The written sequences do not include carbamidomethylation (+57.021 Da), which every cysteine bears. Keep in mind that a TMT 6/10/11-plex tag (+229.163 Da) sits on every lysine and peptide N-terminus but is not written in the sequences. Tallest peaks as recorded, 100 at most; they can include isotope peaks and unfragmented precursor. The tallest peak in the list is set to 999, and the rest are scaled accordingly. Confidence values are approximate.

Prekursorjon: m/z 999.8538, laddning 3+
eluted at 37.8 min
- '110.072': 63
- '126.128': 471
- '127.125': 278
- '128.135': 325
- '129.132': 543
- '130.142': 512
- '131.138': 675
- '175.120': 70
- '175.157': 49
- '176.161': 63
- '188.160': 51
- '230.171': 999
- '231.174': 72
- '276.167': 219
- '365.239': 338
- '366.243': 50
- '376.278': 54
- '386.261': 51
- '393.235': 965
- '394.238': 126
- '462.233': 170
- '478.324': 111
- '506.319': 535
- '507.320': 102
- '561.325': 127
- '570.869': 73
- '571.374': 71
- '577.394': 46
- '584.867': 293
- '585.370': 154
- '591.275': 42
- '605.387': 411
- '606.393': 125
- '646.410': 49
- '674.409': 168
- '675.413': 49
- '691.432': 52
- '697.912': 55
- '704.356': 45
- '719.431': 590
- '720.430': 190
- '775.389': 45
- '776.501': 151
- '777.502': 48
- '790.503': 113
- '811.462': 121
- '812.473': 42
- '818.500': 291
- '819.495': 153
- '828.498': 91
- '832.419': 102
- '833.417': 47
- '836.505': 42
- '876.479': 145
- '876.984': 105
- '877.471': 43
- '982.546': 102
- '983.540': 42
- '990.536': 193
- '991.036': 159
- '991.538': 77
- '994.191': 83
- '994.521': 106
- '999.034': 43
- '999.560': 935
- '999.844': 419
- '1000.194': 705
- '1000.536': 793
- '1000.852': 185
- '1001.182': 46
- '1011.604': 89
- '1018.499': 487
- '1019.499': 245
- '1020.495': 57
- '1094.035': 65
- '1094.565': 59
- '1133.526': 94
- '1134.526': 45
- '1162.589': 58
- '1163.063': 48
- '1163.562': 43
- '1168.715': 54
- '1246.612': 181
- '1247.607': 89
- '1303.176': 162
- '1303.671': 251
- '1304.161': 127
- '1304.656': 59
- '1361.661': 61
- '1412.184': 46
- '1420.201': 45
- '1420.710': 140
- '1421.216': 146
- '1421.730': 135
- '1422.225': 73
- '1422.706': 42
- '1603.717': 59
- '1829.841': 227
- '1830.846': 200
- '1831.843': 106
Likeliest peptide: YPALHKPENQDIDWGALEGETR (almost certain, 99%)
Modified residues: only the fixed ones
Chemical formula: C128[13C]8H207N33[15N]2O41
Theoretical neutral mass: 2996.5398 Da
Matched intensity: 59%
Protein match: Plastin-2 (LCP1, P13796)
Residues: 374-395
Precursor neutral mass: 2996.540 Da
Stretches of unproven order: P2-A3, P7-E8, N9-Q10, G19-E20
Annotation:
175.12 y1
276.17 y2
462.23 y4
591.28 y5
704.36 y6
775.39 y7
832.42 y8
1018.50 y9
1133.53 y10
1246.61 y11
1361.66 y12
1603.72 y14
1829.84 y16
1094.04 y17 2+
1162.59 y18 2+
1303.18 y21 2+
393.24 b1
561.33 b3
674.41 b4
811.46 b5
1168.72 b6
584.87 b6 2+
697.91 b8 2+
876.48 b11 2+
990.54 b13 2+
365.24 a1
646.41 a4
994.19 prec-NH3 3+
776.50 internal PALHK
110.07 H immonium
230.17 whole tag
126.13 tag reporter
127.13 tag reporter
128.14 tag reporter
129.13 tag reporter
130.14 tag reporter
131.14 tag reporter
231.17 whole tag iso1
366.24 a1 iso1
394.24 b1 iso1
585.37 b6 2+ iso1
675.41 b4 iso1
777.50 internal PALHK iso1
833.42 y8 iso1
876.98 b11 2+ iso1
991.04 b13 2+ iso1
991.54 b13 2+ iso2
994.52 prec-NH3 3+ iso1
1019.50 y9 iso1
1020.50 y9 iso2
1134.53 y10 iso1
1247.61 y11 iso1
1303.67 y21 2+ iso1
1304.16 y21 2+ iso2
1304.66 y21 2+ iso3
1830.85 y16 iso1
1831.84 y16 iso2

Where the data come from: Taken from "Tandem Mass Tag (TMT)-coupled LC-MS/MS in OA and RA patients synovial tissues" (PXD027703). The sample was sourced from Homo sapiens. Conditions of this sample: run type: fraction series; material: synovial tissue; mixed groups: rheumatoid arthritis pools and osteoarthritis pools; extract: high pH reversed-phase peptide fraction. The proteins underwent trypsin digestion. The fragmentation method was HCD, and the measurements were made on Q Exactive.